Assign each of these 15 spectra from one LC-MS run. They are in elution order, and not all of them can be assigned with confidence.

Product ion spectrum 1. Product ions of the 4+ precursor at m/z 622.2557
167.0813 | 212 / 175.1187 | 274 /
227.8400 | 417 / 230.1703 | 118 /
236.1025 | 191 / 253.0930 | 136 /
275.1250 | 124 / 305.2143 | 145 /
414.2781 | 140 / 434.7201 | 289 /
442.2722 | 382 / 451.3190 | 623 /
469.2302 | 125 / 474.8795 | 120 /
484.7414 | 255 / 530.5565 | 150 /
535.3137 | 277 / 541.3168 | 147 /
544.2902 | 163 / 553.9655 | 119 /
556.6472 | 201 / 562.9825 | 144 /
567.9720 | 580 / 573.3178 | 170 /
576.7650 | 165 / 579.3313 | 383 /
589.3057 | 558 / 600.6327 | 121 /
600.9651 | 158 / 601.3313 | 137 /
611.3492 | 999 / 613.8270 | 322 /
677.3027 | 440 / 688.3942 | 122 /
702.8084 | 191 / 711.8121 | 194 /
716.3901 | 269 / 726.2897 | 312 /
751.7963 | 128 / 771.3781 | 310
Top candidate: [+304.2071]-HHHHDS[+79.9663]DSNS[+79.9663]PC[+57.0215]C[+57.0215]K[+304.2071] (probable); or [+304.2071]-HHHHDSDS[+79.9663]NS[+79.9663]PC[+57.0215]C[+57.0215]K[+304.2071] (outside chance)
The fragments leave the site open.
Annotated peaks (best match):
611.3492 y2
451.3190 y1
677.3027 b9-H3PO4^2+
579.3313 b2
442.2722 b1
726.2897 b9^2+
771.3781 y3
434.7201 y4^2+
716.3901 b3
484.7414 b5^2+
576.7650 b7-H3PO4^2+
305.2143 intact tag
414.2781 a1
253.0930 int HD
469.2302 y5-H3PO4^2+
275.1250 int HH
688.3942 a3

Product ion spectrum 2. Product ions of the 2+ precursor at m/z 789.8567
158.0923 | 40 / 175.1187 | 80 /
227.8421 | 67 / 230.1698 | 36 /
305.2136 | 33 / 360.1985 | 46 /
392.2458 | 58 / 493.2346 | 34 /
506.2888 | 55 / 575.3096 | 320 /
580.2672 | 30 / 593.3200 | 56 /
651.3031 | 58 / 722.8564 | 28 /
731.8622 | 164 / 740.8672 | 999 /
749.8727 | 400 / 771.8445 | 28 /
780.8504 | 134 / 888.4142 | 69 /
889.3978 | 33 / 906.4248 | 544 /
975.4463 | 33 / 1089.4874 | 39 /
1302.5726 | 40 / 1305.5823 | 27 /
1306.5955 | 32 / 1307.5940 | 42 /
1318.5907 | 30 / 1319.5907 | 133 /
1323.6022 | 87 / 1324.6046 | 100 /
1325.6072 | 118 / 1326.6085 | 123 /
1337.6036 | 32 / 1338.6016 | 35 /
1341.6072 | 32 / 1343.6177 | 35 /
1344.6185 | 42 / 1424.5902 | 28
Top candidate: [+304.2071]-SNS[+79.9663]PGTASSGSSR (secure)
Annotated peaks:
740.8672 p-H3PO4^2+
906.4248 y10
575.3096 b3-H3PO4
780.8504 p-H2O^2+
175.1187 y1
888.4142 y10-H2O
392.2458 b1
651.3031 y7
506.2888 b2
158.0923 y1-NH3
1089.4874 y12-H3PO4
493.2346 y5
889.3978 y10-NH3
305.2136 intact tag
975.4463 y11-H3PO4
580.2672 y6

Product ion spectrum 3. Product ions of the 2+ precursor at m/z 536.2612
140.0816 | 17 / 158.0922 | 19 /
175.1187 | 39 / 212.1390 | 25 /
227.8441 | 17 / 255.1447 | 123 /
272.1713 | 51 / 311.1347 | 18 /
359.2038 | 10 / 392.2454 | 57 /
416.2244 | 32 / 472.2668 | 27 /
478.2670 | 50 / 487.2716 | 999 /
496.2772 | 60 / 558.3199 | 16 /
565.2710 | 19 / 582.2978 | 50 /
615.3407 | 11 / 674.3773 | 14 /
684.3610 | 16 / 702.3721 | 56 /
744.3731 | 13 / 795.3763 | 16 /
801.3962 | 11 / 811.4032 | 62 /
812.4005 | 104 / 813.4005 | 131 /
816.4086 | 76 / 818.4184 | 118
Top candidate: [+304.2071]-SPS[+79.9663]GSPR (probable)
Annotated peaks:
487.2716 p-H3PO4^2+
255.1447 y2-NH3
392.2454 b1
702.3721 b5-H3PO4
272.1713 y2
582.2978 y6-H3PO4
175.1187 y1
416.2244 y4
158.0922 y1-NH3
558.3199 b3-H3PO4
615.3407 b4-H3PO4
359.2038 y3

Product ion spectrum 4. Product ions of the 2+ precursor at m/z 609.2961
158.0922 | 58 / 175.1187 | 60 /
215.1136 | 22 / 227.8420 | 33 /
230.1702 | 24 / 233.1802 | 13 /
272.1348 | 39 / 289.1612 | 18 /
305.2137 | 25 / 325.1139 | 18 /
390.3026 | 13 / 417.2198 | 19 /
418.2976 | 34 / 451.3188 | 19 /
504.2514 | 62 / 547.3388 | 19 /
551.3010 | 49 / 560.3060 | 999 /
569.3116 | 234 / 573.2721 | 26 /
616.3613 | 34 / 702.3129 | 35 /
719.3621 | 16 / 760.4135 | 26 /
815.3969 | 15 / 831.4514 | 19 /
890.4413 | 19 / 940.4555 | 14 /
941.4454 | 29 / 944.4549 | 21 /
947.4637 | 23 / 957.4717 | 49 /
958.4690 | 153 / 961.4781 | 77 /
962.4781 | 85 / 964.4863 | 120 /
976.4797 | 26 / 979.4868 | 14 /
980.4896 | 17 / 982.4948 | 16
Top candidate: [+304.2071]-LES[+79.9663]SGAGGR (secure)
Annotated peaks:
560.3060 p-H3PO4^2+
504.2514 y6
175.1187 y1
158.0922 y1-NH3
272.1348 y3-NH3
702.3129 y8-H3PO4
418.2976 b1
616.3613 b3-H3PO4
760.4135 b5-H3PO4
573.2721 y7-H3PO4
305.2137 intact tag
215.1136 y2-NH3
417.2198 y5
547.3388 b2
831.4514 b6-H3PO4
289.1612 y3
390.3026 a1

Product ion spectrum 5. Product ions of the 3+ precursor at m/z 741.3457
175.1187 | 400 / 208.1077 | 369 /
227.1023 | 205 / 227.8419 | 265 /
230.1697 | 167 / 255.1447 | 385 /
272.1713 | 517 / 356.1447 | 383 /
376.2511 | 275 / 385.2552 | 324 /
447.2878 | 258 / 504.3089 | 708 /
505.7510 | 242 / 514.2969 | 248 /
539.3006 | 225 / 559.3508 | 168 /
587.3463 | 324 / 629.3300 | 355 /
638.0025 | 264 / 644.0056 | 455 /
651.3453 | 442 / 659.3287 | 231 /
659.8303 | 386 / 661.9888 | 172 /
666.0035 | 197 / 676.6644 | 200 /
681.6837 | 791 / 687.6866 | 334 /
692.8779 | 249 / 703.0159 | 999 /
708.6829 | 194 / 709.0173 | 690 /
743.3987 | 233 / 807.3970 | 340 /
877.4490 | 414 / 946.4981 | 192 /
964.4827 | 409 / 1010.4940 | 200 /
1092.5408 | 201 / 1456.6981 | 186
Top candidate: [+304.2071]-AAGM[+15.9949]SS[+79.9663]PGAQSHPEELPR (favoured); or [+304.2071]-AAGM[+15.9949]S[+79.9663]SPGAQSHPEELPR (outside chance)
The fragments leave the site open.
Annotated peaks (best match):
504.3089 b3
272.1713 y2
651.3453 b4
877.4490 y7
964.4827 y8
175.1187 y1
255.1447 y2-NH3
356.1447 int PEE
807.3970 b6-H3PO4
385.2552 y3
587.3463 b4-CH4SO
376.2511 b1
447.2878 b2
514.2969 y4
659.3287 y12^2+
1092.5408 y9
708.6829 p-H3PO4^3+

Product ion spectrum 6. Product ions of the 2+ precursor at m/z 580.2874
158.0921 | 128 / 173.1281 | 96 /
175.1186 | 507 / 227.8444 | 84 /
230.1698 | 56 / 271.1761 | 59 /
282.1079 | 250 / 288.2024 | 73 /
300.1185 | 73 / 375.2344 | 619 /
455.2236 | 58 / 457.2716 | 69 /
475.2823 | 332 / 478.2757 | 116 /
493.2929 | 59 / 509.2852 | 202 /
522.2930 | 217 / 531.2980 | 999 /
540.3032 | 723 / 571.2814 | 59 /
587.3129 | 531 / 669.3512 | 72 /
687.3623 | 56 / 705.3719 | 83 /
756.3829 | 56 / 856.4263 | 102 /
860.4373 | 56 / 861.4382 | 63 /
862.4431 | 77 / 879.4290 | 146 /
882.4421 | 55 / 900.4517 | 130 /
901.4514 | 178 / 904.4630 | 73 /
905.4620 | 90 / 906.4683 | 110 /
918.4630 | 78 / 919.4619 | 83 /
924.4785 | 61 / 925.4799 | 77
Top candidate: [+304.2071]-TS[+79.9663]PDSLR (probable); or [+304.2071]-T[+79.9663]SPDSLR (outside chance)
The fragments leave the site open.
Annotated peaks (best match):
531.2980 p-H3PO4^2+
375.2344 y3
587.3129 y5
175.1186 y1
475.2823 b2-H3PO4
282.1079 int PDS-H2O
158.0921 y1-NH3
288.2024 y2
300.1185 int PDS
271.1761 y2-NH3
571.2814 p-H2O^2+
687.3623 b4-H3PO4

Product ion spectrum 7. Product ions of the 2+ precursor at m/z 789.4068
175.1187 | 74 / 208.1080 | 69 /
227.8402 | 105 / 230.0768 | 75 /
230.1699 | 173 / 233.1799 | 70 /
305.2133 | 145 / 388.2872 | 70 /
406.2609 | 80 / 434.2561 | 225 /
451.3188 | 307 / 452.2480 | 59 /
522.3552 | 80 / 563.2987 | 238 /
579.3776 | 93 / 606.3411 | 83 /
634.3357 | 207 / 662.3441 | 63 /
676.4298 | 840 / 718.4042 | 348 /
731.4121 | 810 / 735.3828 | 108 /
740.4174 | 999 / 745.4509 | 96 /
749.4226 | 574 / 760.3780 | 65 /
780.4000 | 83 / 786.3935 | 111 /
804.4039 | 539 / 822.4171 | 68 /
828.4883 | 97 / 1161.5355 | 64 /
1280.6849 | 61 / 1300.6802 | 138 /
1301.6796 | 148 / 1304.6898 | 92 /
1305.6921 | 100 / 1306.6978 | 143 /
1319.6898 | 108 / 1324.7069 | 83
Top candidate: [+304.2071]-EEATS[+79.9663]PGAK[+304.2071] (secure)
Annotated peaks:
740.4174 p-H3PO4^2+
676.4298 y4
804.4039 b5-H3PO4
451.3188 y1
563.2987 b2
434.2561 b1
634.3357 b3
305.2133 intact tag
735.3828 b4
745.4509 y5-H3PO4
579.3776 y3
780.4000 p-H2O^2+
606.3411 a3
406.2609 a1
522.3552 y2

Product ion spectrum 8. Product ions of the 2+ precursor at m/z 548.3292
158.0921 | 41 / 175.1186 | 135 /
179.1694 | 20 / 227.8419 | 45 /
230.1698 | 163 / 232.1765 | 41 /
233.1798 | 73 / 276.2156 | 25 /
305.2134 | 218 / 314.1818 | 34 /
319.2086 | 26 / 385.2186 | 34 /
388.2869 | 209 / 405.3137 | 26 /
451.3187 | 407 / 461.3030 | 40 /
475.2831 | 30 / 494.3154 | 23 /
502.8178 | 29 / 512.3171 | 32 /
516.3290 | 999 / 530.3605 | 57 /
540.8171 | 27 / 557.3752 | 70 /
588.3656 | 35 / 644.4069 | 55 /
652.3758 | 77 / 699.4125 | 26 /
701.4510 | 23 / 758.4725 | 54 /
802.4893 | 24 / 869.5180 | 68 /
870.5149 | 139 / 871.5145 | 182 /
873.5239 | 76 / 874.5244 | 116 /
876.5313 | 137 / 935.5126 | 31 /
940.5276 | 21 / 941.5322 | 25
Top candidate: [+304.2071]-M[+15.9949]SILGVR (probable)
Annotated peaks:
516.3290 p-CH4SO^2+
305.2134 intact tag
175.1186 y1
652.3758 b3
557.3752 y5
644.4069 y6
758.4725 b5-CH4SO
158.0921 y1-NH3
588.3656 b3-CH4SO
314.1818 y3-NH3
475.2831 b2-CH4SO
701.4510 b4-CH4SO

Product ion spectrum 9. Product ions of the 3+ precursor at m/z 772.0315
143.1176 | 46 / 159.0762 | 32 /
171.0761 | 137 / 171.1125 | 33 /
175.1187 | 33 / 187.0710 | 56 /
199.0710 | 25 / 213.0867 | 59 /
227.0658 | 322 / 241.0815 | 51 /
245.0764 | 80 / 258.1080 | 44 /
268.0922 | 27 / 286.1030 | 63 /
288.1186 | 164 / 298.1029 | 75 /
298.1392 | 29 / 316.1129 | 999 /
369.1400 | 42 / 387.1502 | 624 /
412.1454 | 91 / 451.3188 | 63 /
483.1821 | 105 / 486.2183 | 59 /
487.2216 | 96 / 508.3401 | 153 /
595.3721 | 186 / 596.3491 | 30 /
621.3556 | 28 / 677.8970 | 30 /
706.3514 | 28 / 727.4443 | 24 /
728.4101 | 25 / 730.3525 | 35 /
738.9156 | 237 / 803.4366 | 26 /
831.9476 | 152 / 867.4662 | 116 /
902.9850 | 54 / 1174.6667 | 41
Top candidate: [+42.0106]-S[+79.9663]EGNAAGEPSTPGGPRPLLTGAR (probable)
Annotated peaks:
738.9156 y15^2+
831.9476 y17^2+
867.4662 y18^2+
483.1821 b5-H3PO4
412.1454 b4-H3PO4
298.1029 b3-H3PO4
902.9850 y19^2+
241.0815 b2-H3PO4
258.1080 int AGE
1174.6667 y12-NH3
175.1187 y1
596.3491 y12^2+
803.4366 y16^2+
727.4443 y7

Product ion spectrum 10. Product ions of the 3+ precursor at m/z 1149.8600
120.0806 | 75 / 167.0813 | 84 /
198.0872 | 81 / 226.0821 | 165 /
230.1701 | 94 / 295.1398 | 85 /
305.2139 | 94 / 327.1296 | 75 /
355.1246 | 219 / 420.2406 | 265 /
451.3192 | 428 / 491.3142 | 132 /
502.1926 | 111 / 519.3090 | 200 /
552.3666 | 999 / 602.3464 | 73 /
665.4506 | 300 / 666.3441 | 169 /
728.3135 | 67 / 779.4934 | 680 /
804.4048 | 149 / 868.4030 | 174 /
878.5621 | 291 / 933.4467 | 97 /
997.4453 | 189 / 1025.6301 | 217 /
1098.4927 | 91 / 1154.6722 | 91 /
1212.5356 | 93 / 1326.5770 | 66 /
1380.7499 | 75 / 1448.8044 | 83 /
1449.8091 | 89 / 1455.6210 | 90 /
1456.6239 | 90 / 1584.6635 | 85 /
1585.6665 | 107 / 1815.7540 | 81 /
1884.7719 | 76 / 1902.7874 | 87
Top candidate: [+304.2071]-DVM[+15.9949]SDETNNEETES[+79.9663]PSQEFVNITK[+304.2071] (uncertain); or [+304.2071]-DVM[+15.9949]SDETNNEETESPS[+79.9663]QEFVNITK[+304.2071] (outside chance); or [+304.2071]-DVM[+15.9949]SDETNNEET[+79.9663]ESPSQEFVNITK[+304.2071] (outside chance)
The fragments leave the site open.
Annotated peaks (best match):
552.3666 y2
779.4934 y4
451.3192 y1
665.4506 y3
878.5621 y5
420.2406 b1
1025.6301 y6
519.3090 b2
997.4453 b6
868.4030 b5
666.3441 b3
804.4048 b5-CH4SO
491.3142 a2
1585.6665 b11 isotope
933.4467 b6-CH4SO
305.2139 intact tag
1212.5356 b8
1098.4927 b7
1154.6722 y7
1456.6239 y22-NH3^2+
1455.6210 b10
1449.8091 y10-H2O isotope
1584.6635 b11
1448.8044 y10-H2O
120.0806 F immonium
602.3464 b3-CH4SO
1326.5770 b9

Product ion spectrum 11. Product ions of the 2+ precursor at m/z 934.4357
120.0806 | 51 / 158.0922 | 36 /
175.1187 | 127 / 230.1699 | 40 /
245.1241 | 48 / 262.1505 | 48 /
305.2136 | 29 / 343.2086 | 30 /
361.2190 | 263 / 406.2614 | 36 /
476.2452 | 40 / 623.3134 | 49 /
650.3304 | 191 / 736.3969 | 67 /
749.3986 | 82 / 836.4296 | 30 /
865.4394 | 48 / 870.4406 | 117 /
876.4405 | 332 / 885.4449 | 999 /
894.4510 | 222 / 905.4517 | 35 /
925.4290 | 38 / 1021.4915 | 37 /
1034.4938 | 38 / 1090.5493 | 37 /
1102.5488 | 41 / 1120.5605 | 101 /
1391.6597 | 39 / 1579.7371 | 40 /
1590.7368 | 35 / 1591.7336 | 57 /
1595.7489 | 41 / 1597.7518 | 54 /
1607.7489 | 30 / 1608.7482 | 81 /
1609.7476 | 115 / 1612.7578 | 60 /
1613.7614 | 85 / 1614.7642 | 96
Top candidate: [+304.2071]-TEDVSS[+79.9663]EIFDVSR (probable)
Annotated peaks:
885.4449 p-H3PO4^2+
361.2190 y3
650.3304 b3
175.1187 y1
1120.5605 y10-H3PO4
749.3986 b4
736.3969 y6
120.0806 F immonium
623.3134 y5
865.4394 y7
245.1241 y2-NH3
262.1505 y2
476.2452 y4
925.4290 p-H2O^2+
1034.4938 b7-H3PO4
1021.4915 y9-H3PO4
406.2614 b1
158.0922 y1-NH3
905.4517 b6-H3PO4
343.2086 y3-H2O
836.4296 b5
305.2136 intact tag

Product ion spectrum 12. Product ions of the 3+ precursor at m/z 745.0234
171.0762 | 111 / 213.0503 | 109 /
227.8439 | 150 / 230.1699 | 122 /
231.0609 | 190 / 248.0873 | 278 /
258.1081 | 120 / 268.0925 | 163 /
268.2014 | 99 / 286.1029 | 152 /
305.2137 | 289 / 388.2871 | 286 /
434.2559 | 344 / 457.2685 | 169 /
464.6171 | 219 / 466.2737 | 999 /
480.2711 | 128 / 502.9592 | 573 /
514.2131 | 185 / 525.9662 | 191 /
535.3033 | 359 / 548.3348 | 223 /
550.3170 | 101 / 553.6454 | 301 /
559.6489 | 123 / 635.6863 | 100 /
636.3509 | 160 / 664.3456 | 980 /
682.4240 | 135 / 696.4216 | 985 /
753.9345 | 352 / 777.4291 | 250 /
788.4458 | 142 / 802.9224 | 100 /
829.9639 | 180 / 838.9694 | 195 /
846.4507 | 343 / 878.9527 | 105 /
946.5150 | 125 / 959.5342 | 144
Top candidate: [+304.2071]-ETEIS[+79.9663]LK[+304.2071]DS[+79.9663]TLDN (probable); or [+304.2071]-ETEIS[+79.9663]LK[+304.2071]DST[+79.9663]LDN (outside chance)
The fragments leave the site open.
Annotated peaks (best match):
696.4216 b7-H3PO4^2+
664.3456 b3
535.3033 b2
753.9345 b8-H3PO4^2+
434.2559 b1
846.4507 b5-H3PO4
305.2137 intact tag
248.0873 y2
777.4291 b4
548.3348 int K[+304.2071]D
231.0609 y2-NH3
636.3509 a3
959.5342 b6-H3PO4
802.9224 b8^2+

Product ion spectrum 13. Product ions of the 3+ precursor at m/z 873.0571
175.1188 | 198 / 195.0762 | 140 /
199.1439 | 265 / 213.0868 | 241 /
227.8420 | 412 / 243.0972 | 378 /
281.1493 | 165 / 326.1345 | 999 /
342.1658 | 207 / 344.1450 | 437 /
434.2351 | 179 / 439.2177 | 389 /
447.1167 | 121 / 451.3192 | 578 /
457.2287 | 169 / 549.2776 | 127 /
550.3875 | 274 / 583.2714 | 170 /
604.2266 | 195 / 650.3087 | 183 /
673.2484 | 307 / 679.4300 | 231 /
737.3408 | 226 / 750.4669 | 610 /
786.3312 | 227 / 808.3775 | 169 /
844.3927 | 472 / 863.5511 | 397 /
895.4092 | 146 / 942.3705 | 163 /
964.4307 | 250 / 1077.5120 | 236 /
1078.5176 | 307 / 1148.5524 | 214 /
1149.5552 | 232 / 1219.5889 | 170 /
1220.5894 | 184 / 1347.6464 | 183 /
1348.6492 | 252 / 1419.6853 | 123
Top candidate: [+42.0106]-AETLSGLGDSGAAGAAALS[+79.9663]SASSETGTR (probable)
Annotated peaks:
326.1345 b3-H2O
344.1450 b3
439.2177 b4-H2O
243.0972 b2
1078.5176 y11-H3PO4 isotope
1348.6492 y15-H3PO4 isotope
964.4307 y10-H3PO4
1077.5120 y11-H3PO4
1149.5552 y12-H3PO4 isotope
737.3408 y7
1148.5524 y12-H3PO4
175.1188 y1
1220.5894 y13-H3PO4 isotope
650.3087 y6
1347.6464 y15-H3PO4
434.2351 y4
1219.5889 y13-H3PO4
583.2714 b6-H2O
808.3775 y8
457.2287 b4
895.4092 y9

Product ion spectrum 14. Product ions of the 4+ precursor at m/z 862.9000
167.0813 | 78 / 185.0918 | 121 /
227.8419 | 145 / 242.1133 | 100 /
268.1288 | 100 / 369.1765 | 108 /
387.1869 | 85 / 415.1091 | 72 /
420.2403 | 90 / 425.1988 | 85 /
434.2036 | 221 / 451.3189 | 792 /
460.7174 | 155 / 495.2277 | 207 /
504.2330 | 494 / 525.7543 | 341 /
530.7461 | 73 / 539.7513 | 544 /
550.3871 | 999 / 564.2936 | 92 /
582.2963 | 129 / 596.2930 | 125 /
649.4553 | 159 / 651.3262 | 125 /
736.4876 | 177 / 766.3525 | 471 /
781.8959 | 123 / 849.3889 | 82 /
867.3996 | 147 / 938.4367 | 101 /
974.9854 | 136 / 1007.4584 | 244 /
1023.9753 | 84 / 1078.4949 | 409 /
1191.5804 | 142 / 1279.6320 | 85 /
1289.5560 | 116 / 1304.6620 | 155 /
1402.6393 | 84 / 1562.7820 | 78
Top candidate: [+304.2071]-DSGSDTAS[+79.9663]AIIPSTTPSVDS[+79.9663]DDESVVK[+304.2071] (favoured); or [+304.2071]-DSGSDTAS[+79.9663]AIIPSTTPS[+79.9663]VDSDDESVVK[+304.2071] (outside chance)
The fragments leave the site open.
Annotated peaks (best match):
550.3871 y2
451.3189 y1
766.3525 b5
1078.4949 b9-H3PO4
1007.4584 b8-H3PO4
736.4876 y4
649.4553 y3
1304.6620 b11-H3PO4
867.3996 b6
1191.5804 b10-H3PO4
974.9854 y16-H3PO4^2+
651.3262 b4
781.8959 y12-H3PO4^2+
185.0918 int PS
1289.5560 b10
938.4367 b7
564.2936 b3
420.2403 b1
387.1869 int PSTT
1279.6320 y9-H3PO4
1023.9753 y16^2+
1402.6393 b11
849.3889 b6-H2O
167.0813 int PS-H2O
1562.7820 y12-H3PO4

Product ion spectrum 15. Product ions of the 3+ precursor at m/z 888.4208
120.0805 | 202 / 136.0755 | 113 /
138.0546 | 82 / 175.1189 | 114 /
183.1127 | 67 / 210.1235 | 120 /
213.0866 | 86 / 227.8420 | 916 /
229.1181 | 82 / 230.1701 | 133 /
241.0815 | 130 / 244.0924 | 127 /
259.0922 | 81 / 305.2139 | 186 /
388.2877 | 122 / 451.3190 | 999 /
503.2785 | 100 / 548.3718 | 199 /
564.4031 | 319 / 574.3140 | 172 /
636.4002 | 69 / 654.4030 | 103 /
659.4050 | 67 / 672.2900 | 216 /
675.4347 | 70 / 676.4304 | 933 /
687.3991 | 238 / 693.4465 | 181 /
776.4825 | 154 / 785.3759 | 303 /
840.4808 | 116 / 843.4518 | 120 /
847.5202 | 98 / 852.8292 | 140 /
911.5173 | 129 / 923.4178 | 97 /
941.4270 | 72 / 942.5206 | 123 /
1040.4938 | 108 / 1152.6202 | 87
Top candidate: [+304.2071]-S[+79.9663]EALS[+79.9663]SVLDQEEAM[+15.9949]EIK[+304.2071] (uncertain); or [+304.2071]-S[+79.9663]EALSS[+79.9663]VLDQEEAM[+15.9949]EIK[+304.2071] (uncertain)
The fragments leave the site open.
Annotated peaks (best match):
451.3190 y1
564.4031 y2
785.3759 b4
687.3991 b4-H3PO4
672.2900 b3
305.2139 intact tag
693.4465 y3
574.3140 b3-H3PO4
776.4825 y4-CH4SO
241.0815 int EE-H2O
911.5173 y5
244.0924 int DQ
840.4808 y4
1040.4938 b7-H3PO4
503.2785 b2-H3PO4
847.5202 y5-CH4SO
229.1181 int LD
259.0922 int EE
941.4270 b6-H3PO4
675.4347 y3-H2O

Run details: Sample origin: Homo sapiens. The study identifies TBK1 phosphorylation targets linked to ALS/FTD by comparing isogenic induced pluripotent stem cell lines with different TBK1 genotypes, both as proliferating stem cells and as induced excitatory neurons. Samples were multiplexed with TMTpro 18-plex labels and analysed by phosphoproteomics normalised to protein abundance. Sample details: method: TMTpro 18-plex, Orbitrap HCD MS2. The protease used was trypsin. Spectra were acquired by HCD fragmentation.